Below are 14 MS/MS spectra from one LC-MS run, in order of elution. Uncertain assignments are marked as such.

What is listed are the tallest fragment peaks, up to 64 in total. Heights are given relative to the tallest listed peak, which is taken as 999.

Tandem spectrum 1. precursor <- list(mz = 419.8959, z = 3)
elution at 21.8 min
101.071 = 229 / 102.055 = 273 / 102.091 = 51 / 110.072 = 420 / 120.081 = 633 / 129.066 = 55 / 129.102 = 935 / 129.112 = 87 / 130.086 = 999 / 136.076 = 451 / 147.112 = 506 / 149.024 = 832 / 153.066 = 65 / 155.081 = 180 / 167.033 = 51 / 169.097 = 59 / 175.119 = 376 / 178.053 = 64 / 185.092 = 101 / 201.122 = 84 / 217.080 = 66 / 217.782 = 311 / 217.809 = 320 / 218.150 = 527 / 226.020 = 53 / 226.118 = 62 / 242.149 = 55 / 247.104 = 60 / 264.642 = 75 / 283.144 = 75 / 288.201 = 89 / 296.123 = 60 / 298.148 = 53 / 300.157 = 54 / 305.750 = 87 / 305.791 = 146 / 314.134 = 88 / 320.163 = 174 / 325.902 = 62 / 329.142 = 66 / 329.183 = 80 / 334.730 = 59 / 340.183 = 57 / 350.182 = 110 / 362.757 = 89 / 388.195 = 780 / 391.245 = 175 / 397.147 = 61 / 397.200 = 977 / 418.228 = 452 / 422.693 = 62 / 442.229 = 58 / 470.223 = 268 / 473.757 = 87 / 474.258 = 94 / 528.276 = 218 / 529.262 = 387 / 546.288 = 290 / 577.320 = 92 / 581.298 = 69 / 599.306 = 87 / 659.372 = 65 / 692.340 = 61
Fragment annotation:
ion	m/z
y1 +R	175.119
y4 +NAW	546.288
y5 +L	659.372
b1 +(cam)-A	129.066
b2 +L	242.149
b5 +QAS	528.276
b6 +A	599.306
y4-NH3	529.262
b6-H2O	581.298
a1	101.071
imm. R	129.112
Candidates, best first: {"(cam)-ALQASALNAWR": 0.40}
Precursor neutral mass: 1256.666 Da

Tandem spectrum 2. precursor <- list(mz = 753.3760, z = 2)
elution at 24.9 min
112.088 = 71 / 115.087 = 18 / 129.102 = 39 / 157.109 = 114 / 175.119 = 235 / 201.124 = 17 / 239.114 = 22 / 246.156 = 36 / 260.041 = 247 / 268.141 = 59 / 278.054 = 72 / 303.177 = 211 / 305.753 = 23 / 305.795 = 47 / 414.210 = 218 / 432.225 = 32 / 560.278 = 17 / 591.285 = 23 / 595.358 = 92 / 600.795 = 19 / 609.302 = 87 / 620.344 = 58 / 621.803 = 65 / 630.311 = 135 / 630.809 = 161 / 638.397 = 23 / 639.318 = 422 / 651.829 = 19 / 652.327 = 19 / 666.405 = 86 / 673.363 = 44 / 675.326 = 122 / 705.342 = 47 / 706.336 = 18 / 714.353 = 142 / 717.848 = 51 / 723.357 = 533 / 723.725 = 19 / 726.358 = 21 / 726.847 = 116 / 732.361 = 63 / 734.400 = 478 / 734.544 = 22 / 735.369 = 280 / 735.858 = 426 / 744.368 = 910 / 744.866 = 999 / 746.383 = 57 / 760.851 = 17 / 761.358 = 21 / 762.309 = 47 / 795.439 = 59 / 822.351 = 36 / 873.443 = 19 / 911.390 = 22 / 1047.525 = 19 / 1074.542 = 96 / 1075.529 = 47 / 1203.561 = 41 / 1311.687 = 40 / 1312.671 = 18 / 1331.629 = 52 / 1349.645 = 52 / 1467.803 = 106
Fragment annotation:
ion	m/z
y1 +R	175.119
y2 +A	246.156
y3 +G	303.177
y4 +E	432.225
y5 +Q	560.278
y6 +L	673.363
y8 +AE(k)	911.390
y11++ +PLR	639.318
b5	595.358
b6 +A	666.405
b9 +E(k)LQ	1074.542
b10 +E	1203.561
b11++ +G	630.809
b12 +A	1331.629
y1-H2O	157.109
y4-H2O	414.210
y7-H2O	822.351
y11-H2O++	630.311
b11-H2O++	621.803
a2	201.124
a6	638.397
prec-H2O++	744.368
prec-NH3++	744.866
imm. R-NH3	112.088
Candidates, best first: {"VEPLRAELQEGAR and a potassium ion in place of a proton (+37.956 Da), position not fixed by the fragments": 0.90}
Precursor neutral mass: 1504.737 Da

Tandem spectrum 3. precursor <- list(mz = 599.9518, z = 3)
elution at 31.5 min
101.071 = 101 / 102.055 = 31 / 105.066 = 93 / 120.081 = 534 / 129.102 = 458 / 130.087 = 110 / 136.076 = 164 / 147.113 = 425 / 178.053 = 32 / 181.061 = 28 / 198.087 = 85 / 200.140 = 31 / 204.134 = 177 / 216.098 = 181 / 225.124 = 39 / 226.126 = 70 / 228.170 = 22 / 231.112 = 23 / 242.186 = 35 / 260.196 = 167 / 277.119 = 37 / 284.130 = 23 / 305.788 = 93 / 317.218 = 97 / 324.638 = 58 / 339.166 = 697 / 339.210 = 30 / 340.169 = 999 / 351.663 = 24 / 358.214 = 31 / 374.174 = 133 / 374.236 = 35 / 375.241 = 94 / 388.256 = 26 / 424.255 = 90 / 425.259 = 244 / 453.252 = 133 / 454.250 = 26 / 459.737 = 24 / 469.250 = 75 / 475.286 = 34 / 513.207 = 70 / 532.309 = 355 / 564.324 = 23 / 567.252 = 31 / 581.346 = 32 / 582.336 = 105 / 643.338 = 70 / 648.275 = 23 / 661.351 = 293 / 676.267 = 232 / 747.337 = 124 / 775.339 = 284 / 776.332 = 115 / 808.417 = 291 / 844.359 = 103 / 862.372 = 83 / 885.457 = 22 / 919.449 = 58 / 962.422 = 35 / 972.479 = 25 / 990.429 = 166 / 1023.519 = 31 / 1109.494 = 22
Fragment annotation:
ion	m/z
y1 +K	147.113
y2 +G	204.134
y3 +L	317.218
y4 +A	388.256
y5 +S	475.286
y6 +G	532.309
y7 +E	661.351
y8 +F	808.417
y10 +SQ	1023.519
b5	513.207
b6 +Y	676.267
b7 +V	775.339
b8 +S	862.372
b9 +Q	990.429
y1-H2O	129.102
y1-NH3	130.087
y9-NH3	919.449
y9-H2O++	459.737
b8-H2O	844.359
a6	648.275
internal SQ-H2O	198.087
internal SQ	216.098
internal FE	277.119
imm. Q	101.071
imm. E	102.055
imm. F	120.081
imm. Y	136.076
Candidates, best first: {"D(-h2o)SGRDYVSQFEGSALGK": 0.40, "DSGRD(-h2o)YVSQFEGSALGK": 0.40, "DS(-h2o)GRDYVSQFEGSALGK": 0.10}
Precursor neutral mass: 1796.834 Da

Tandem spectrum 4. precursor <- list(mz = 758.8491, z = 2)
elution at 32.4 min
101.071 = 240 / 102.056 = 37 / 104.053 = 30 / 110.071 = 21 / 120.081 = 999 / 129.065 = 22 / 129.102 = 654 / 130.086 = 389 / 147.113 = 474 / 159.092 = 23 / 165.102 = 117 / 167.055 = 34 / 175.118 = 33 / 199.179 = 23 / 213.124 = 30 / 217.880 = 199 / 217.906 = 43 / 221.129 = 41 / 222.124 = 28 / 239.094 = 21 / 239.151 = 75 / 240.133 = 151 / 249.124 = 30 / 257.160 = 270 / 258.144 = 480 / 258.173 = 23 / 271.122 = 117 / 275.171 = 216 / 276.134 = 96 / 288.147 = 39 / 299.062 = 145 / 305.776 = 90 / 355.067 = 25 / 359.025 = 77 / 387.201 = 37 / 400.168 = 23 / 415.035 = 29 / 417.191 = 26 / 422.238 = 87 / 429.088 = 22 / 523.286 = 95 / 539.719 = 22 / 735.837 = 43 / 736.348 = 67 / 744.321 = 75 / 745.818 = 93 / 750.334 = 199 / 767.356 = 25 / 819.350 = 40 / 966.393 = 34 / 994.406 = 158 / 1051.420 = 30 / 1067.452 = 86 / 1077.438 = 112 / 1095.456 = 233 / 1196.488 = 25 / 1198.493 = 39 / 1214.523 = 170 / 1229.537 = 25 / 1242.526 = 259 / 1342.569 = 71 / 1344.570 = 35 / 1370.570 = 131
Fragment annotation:
ion	m/z
y1 +K	147.113
y2 +Q	275.171
y3 +F	422.238
y4 +T	523.286
y6 +S(fo)E	767.356
y9 +EWF	1229.537
b2 +MR	288.147
b3 +E	417.191
b5 +WF	750.334
b7 +S(fo)E	994.406
b8 +T	1095.456
b9 +F	1242.526
b10 +Q	1370.570
y1-H2O	129.102
y1-NH3	130.086
y2-H2O	257.160
y2-NH3	258.144
b2-NH3	271.122
b3-NH3	400.168
b8-H2O	1077.438
b8-NH3++	539.719
a8	1067.452
a9	1214.523
internal TF-CO	221.129
internal TF	249.124
internal FQ	276.134
imm. Q	101.071
imm. E	102.056
imm. M	104.053
imm. F	120.081
imm. W	159.092
Candidates, best first: {"MREWFS(fo)ETFQK": 0.85}
Molecular formula: C69H97N17O20S
Share of listed intensity explained: 76%
Cleavages seen: 7 of 10
Precursor neutral mass: 1515.684 Da

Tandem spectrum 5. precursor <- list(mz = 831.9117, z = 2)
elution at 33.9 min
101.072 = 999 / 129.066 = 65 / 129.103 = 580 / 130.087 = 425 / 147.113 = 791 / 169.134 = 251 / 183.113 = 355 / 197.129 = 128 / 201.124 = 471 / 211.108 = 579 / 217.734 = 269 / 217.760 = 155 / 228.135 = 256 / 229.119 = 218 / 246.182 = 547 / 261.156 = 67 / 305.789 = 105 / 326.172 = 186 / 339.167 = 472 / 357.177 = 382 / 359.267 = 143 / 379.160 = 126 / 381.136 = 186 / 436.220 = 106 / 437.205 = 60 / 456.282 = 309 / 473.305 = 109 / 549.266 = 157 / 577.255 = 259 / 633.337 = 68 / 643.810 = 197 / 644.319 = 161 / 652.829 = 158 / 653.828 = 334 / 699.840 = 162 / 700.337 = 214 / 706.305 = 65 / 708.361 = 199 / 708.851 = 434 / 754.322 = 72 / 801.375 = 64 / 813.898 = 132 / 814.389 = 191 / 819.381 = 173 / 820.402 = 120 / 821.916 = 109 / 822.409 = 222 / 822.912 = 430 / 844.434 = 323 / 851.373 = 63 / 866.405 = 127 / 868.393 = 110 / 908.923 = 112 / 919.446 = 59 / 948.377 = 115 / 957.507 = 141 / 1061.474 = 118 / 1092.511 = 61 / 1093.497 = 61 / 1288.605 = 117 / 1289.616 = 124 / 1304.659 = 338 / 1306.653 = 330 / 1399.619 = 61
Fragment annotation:
ion	m/z
y1 +K	147.113
y2 +V	246.182
y3 +L	359.267
y4 +N	473.305
y5 +C(cam)	633.337
y7 +PN	844.434
y8 +L	957.507
y11 +PVE(al)	1306.653
y11++	653.828
b2 +EV	229.119
b3 +Q	357.177
b6 +PVE(al)	706.305
b7 +L	819.381
y1-H2O	129.103
y1-NH3	130.087
y4-NH3	456.282
y9-H2O	1092.511
y9-NH3	1093.497
y11-H2O	1288.605
y11-NH3	1289.616
y12-H2O++	708.851
b2-H2O	211.108
b3-H2O	339.167
b4-H2O	436.220
b4-NH3	437.205
b7-H2O	801.375
b12-H2O	1399.619
a2	201.124
prec-H2O++	822.912
internal PV-CO	169.134
internal PV	197.129
internal VQ	228.135
imm. Q	101.072
Candidates, best first: {"EVQPVELPNC(cam)NLVK with an aluminium ion in place of three protons (+23.958 Da); the site is not settled": 0.90}
Precursor neutral mass: 1661.809 Da

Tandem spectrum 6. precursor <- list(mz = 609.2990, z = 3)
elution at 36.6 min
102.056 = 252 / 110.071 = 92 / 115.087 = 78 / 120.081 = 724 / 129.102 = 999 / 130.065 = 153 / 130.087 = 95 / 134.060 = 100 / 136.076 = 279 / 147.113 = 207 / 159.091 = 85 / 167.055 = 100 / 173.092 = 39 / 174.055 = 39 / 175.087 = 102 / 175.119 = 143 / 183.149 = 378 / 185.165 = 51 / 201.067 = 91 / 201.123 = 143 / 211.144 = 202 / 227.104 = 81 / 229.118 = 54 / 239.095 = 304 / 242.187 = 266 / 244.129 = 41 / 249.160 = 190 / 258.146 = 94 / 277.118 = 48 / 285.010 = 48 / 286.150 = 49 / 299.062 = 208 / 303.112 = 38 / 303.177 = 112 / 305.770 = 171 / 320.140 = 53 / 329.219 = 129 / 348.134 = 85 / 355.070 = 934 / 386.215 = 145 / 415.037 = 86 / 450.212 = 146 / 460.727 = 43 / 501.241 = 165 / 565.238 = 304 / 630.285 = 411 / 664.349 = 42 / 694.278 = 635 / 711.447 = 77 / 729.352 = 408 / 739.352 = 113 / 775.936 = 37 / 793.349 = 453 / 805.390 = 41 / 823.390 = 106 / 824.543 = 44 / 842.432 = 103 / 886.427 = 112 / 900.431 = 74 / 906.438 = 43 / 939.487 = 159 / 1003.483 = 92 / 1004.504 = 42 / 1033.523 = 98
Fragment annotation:
ion	m/z
y1 +R	175.119
y2 +Q	303.177
y3 +M(ox)	450.212
y4 +D	565.238
y5 +E	694.278
y6 +V	793.349
y7 +L	906.438
y8 +P	1003.483
b2 +LK	242.187
b3 +S	329.219
b6 +W(diox)FE	823.390
b7++ +P	460.727
b8 +L	1033.523
y2-NH3	286.150
y3-CH4SO	386.215
y4-CH4SO	501.241
y5-CH4SO	630.285
y6-CH4SO	729.352
y7-CH4SO	842.432
y8-CH4SO	939.487
b6-H2O	805.390
imm. E	102.056
imm. F	120.081
imm. W	159.091
Candidates, best first: {"LKSW(diox)FEPLVEDM(ox)QR": 0.85}
Molecular formula: C81H124N20O26S
Share of listed intensity explained: 45%
Cleavages seen: 10 of 13
Precursor neutral mass: 1824.875 Da

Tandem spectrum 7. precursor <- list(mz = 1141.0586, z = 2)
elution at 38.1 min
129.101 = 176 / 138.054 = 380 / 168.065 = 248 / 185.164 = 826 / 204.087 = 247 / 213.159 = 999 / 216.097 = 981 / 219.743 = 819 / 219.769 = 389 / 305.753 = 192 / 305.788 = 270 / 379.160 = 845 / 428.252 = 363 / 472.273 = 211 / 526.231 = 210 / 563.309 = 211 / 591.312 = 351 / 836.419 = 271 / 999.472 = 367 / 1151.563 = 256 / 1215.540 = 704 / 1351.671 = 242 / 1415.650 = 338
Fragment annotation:
ion	m/z
y7	836.419
y8 +Y	999.472
y10 +TD	1215.540
y12 +TV	1415.650
b2 +LV	213.159
b4 +SQ	428.252
b5 +Y	591.312
y1-H2O	129.101
y4-CH4SO	472.273
y12-CH4SO	1351.671
a2	185.164
internal SQ	216.097
internal SQY	379.160
internal SQYF	526.231
Candidates, best first: {"LVSQYFQTVTDYGKDLM(ox)EK": 0.90}
Molecular formula: C102H157N23O34S
Share of listed intensity explained: 70%
Cleavages seen: 7 of 18
Precursor neutral mass: 2280.103 Da

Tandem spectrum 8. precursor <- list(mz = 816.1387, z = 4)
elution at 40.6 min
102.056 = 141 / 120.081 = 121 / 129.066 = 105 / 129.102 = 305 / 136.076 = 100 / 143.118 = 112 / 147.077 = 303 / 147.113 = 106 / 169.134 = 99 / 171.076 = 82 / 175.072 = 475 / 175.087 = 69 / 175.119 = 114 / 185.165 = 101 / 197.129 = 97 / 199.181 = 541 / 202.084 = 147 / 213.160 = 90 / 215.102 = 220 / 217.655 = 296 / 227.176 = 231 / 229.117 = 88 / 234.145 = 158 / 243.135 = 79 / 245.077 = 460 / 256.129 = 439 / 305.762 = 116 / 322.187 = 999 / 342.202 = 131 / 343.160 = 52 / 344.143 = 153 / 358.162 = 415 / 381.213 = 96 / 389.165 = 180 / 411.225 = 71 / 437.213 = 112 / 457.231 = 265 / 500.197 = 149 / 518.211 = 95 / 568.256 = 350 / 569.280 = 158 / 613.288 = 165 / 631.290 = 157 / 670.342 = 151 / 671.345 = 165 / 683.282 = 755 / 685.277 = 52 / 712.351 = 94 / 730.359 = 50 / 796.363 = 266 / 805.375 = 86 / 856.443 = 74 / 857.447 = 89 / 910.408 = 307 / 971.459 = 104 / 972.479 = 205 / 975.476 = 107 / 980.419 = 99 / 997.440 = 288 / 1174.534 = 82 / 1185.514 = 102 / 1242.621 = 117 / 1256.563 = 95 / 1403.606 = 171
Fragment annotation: -
Candidates, best first: not identified
Precursor neutral mass: 3260.526 Da

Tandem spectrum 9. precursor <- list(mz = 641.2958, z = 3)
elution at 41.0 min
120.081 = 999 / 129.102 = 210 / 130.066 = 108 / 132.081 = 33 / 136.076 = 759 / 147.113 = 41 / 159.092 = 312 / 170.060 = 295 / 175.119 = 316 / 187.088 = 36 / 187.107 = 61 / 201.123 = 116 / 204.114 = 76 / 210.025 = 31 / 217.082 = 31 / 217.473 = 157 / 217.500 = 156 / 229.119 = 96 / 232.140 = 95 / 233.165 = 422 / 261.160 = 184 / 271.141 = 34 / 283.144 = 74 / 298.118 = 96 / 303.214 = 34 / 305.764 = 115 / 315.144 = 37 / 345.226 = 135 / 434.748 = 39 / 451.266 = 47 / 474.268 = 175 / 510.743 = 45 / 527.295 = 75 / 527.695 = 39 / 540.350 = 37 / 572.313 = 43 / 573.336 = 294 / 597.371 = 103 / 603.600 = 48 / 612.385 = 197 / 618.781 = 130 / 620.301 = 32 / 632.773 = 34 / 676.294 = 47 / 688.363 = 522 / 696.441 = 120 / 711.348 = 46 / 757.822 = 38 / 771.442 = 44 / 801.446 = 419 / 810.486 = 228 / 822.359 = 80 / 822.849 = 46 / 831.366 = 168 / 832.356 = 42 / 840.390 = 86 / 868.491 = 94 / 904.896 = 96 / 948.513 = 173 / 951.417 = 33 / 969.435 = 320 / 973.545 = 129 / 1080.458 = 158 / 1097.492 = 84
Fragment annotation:
ion	m/z
y1 +R	175.119
y7	771.442
y8 +P	868.491
y8++	434.748
y11++ +SE(k)N	618.781
y12++ +D	676.294
y13++ +Y	757.822
y14++ +F	831.366
y15++ +F	904.896
y15+++	603.600
b2 +IF	261.160
y14-H2O++	822.359
y14-NH3++	822.849
a2	233.165
imm. F	120.081
imm. Y	136.076
Candidates, best first: {"IFFYDSENPPASEVLR plus a potassium ion in place of a proton (+37.956 Da), site not determined": 0.90}
Precursor neutral mass: 1920.866 Da

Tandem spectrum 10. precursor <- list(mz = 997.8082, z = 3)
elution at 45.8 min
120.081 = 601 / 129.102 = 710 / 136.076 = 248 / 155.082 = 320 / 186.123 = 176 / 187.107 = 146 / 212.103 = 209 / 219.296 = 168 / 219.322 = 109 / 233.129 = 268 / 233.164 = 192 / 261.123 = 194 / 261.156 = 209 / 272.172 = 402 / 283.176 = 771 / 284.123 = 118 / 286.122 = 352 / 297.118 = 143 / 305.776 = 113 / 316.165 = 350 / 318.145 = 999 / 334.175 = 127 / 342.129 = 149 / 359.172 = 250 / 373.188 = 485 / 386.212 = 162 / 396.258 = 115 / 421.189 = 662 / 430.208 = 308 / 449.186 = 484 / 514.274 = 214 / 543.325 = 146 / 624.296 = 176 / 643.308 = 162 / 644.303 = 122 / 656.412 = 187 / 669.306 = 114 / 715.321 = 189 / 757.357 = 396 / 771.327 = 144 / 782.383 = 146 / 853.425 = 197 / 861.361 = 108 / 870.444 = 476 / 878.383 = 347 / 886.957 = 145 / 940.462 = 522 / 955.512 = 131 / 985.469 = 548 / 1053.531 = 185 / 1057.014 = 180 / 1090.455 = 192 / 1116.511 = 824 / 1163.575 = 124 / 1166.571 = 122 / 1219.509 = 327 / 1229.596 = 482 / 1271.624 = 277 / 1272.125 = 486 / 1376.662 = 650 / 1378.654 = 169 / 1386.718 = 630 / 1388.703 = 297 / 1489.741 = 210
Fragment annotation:
ion	m/z
y2 +PR	272.172
y3 +N	386.212
y4 +Q	514.274
y6 +NE	757.357
y7 +L	870.444
y8 +D	985.469
y9 +M	1116.511
y10 +L	1229.596
y11 +F	1376.662
y12 +I	1489.741
y18++	1057.014
y22++	1271.624
b2 +YP	261.123
b3 +G	318.145
b4 +M	449.186
b8	878.383
b11 +PDE	1219.509
b8-NH3	861.361
a2	233.129
a4	421.189
internal PG	155.082
internal GK	186.123
internal PN	212.103
internal PGK	283.176
internal APD	284.123
internal PGM	286.122
internal FAP	316.165
internal PDE	342.129
internal PNF	359.172
internal PGKI	396.258
internal PNFA	430.208
internal PGKIF	543.325
internal PDEPGK	624.296
internal PGKIFL	656.412
imm. F	120.081
imm. Y	136.076
y22++ 13C	1272.125
Candidates, best first: {"YPGMPNFAPDEPGKIFLMDLNEQNPR via the M+1 peak": 0.95}
Molecular formula: C134H200N34O40S2
Share of listed intensity explained: 69%
Cleavages seen: 15 of 25
Precursor neutral mass: 2990.403 Da (M+1 peak)

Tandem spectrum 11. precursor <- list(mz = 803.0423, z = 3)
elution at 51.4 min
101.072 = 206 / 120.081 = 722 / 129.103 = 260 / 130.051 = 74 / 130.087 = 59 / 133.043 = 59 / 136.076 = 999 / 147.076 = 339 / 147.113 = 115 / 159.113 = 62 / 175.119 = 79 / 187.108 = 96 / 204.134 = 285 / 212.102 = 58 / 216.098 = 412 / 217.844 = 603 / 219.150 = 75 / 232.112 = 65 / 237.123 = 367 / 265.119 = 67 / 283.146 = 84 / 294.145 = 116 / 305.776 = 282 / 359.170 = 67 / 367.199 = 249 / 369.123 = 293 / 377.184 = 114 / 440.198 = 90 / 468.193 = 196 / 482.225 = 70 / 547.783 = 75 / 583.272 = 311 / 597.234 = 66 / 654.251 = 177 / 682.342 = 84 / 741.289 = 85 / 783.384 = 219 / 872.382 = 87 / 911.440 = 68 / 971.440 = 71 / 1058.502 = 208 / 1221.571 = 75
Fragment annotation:
ion	m/z
y1 +K	147.113
y2 +G	204.134
y3 +Y	367.199
y4 +D	482.225
y5 +T	583.272
y6 +V	682.342
y7 +T	783.384
y8 +Q	911.440
y10 +YF	1221.571
b7	872.382
b8 +V	971.440
b9 +S	1058.502
y1-H2O	129.103
y1-NH3	130.087
y2-NH3	187.108
b3-H2O	369.123
b4-H2O	468.193
b5-H2O	654.251
b6-H2O	741.289
internal SQ	216.098
internal FQT-H2O	359.170
internal FQT	377.184
imm. Q	101.072
imm. F	120.081
imm. C(cam)	133.043
imm. Y	136.076
Candidates, best first: {"EPC(cam)VE(cam)SLVSQYFQTVTDYGK": 0.70}
Precursor neutral mass: 2406.105 Da

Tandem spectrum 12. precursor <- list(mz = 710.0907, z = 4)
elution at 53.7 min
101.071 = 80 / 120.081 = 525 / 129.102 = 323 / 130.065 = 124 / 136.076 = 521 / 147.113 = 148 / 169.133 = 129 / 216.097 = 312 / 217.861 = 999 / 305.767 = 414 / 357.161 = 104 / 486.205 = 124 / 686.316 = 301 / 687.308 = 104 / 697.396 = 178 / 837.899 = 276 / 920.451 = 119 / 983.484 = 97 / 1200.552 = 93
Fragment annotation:
ion	m/z
y1 +K	147.113
y8	983.484
y14++	837.899
b3 +PC(cam)V	357.161
b4 +E	486.205
b6 +SL	686.316
y1-H2O	129.102
internal SQ	216.097
imm. Q	101.071
imm. F	120.081
imm. Y	136.076
Candidates, best first: {"PC(cam)VESLVSQYFQTVTDYGKDLMEK": 0.90}
Molecular formula: C125H193N29O42S2
Share of listed intensity explained: 57%
Cleavages seen: 6 of 23
Precursor neutral mass: 2836.334 Da

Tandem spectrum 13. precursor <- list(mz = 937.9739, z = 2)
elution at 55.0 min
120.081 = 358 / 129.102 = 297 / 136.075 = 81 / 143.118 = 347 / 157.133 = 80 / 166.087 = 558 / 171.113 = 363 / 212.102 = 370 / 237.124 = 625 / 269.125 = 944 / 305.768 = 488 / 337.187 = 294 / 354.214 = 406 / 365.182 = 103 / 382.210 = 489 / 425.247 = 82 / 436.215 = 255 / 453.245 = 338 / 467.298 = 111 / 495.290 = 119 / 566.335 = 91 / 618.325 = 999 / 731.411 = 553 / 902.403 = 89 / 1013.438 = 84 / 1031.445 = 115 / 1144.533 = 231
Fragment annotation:
ion	m/z
y1 +F	166.087
y2 +A	237.124
y6	618.325
y7 +L	731.411
b2 +GI	171.113
b9	902.403
b10 +E	1031.445
b11 +I	1144.533
b10-H2O	1013.438
a2	143.118
internal PN	212.102
internal PNG	269.125
internal LPNG	382.210
internal PNGLA	453.245
imm. F	120.081
Candidates, best first: {"GIETGSEDLEILPNGLAF": 0.90}
Molecular formula: C83H131N19O30
Share of listed intensity explained: 73%
Cleavages seen: 7 of 17
Precursor neutral mass: 1873.933 Da

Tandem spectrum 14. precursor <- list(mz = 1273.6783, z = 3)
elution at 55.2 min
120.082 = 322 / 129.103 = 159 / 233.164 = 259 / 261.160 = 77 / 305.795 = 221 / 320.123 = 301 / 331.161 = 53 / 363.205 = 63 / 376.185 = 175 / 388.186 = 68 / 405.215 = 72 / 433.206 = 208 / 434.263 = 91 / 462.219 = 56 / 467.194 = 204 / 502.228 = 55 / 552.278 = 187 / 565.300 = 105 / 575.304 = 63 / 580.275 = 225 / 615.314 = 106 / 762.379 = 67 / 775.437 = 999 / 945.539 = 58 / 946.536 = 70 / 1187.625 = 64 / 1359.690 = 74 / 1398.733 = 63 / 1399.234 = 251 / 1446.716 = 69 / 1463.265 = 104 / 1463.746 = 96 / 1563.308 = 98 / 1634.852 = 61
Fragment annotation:
ion	m/z
y4	434.263
y5 +M	565.300
y7 +PI	775.437
y9 +GI	945.539
y13	1359.690
y14 +S	1446.716
y27++	1398.733
b2 +FI	261.160
b3 +D	376.185
b4 +G	433.206
b5 +F	580.275
y1-H2O	129.103
b7-H2O	762.379
a2	233.164
a5	552.278
internal DGF	320.123
imm. F	120.082
y9 13C	946.536
y27++ 13C	1399.234
Candidates, best first: {"FIDGFISLGAPWGGSIKPMLVLASGDNQGIPIMSSIK via the M+2 peak": 0.90}
Molecular formula: C175H278N42O49S2
Share of listed intensity explained: 73%
Cleavages seen: 11 of 36
Precursor neutral mass: 3818.013 Da (M+2 peak)

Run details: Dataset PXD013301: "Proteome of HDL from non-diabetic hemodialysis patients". Sample source (organism): Homo sapiens. The study characterises the protein composition of HDL particles isolated from plasma of non-diabetic hemodialysis patients and compares it with HDL from healthy potential kidney donors. Label-free quantification identifies HDL proteins that are more or less abundant in hemodialysis patients. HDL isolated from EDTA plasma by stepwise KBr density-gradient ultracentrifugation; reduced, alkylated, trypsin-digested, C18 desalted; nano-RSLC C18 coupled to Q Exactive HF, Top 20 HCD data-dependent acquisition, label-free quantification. The digestion used trypsin.